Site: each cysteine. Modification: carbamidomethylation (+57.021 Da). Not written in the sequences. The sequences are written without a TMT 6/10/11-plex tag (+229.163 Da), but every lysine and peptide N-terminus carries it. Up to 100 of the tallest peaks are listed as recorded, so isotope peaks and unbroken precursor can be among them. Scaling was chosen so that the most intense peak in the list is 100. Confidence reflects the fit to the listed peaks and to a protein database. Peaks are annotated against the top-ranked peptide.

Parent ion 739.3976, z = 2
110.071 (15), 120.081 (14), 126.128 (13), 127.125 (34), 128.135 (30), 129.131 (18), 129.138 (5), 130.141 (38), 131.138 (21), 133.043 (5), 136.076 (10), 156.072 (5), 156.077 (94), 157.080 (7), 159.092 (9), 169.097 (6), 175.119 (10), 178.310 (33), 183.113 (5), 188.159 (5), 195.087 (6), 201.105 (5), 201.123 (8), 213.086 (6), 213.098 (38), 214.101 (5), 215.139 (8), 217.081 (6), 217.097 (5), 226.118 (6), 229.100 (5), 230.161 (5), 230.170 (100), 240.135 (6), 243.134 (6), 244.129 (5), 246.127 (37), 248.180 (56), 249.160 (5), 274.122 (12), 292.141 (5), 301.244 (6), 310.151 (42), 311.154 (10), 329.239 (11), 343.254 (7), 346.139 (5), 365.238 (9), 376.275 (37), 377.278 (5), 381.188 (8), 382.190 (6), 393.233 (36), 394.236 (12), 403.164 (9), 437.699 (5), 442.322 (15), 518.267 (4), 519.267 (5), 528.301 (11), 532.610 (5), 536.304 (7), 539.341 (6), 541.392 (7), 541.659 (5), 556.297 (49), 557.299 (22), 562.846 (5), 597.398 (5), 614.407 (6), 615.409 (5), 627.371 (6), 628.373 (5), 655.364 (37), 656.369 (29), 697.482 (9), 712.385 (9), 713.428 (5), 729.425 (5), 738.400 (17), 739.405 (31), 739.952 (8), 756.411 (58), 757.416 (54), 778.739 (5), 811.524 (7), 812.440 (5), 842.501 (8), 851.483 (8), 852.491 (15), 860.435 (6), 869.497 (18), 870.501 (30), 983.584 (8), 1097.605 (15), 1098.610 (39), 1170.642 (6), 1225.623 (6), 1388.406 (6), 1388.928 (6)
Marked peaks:
156.077 y1 +H
213.098 y2 +G
310.151 y3 +P
381.188 y4 +A
393.233 b1 +Y
556.297 b2 +Y
655.364 b3 +V
756.411 b4 +T
869.497 b5 +I
1097.605 b7 +ID
195.087 y2-H2O
292.141 y3-H2O
851.483 b5-H2O
365.238 a1
528.301 a2
627.371 a3
226.118 internal APG
110.071 Imm-H
136.076 Imm-Y
230.170 tag ion
126.128 tag reporter
127.125 tag reporter
128.135 tag reporter
129.131 tag reporter
129.138 tag reporter
130.141 tag reporter
131.138 tag reporter
157.080 y1 iso1
214.101 y2 iso1
311.154 y3 iso1
394.236 b1 iso1
557.299 b2 iso1
656.369 b3 iso1
757.416 b4 iso1
Proposed peptide: YYVTIIDAPGH
Chance of being right: 0.99
Calculated mass: 1476.7816 Da
Error: -0.6 ppm
Intensity explained: 57%
Source protein: Elongation factor 1-alpha 1 (Eef1a1, P10126)
Taxon: Mus musculus
Precursor neutral mass: 1476.781 Da
Specificity: one end was not made by the enzyme
Order taken from the database: I6-D7

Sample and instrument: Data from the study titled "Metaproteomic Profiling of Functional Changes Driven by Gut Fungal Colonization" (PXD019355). The sample analysed here came from Mus musculus. Experimental condition: material: jejunal tissue. The digestion used trypsin. Note that the data were acquired on Orbitrap Fusion Lumos with HCD fragmentation.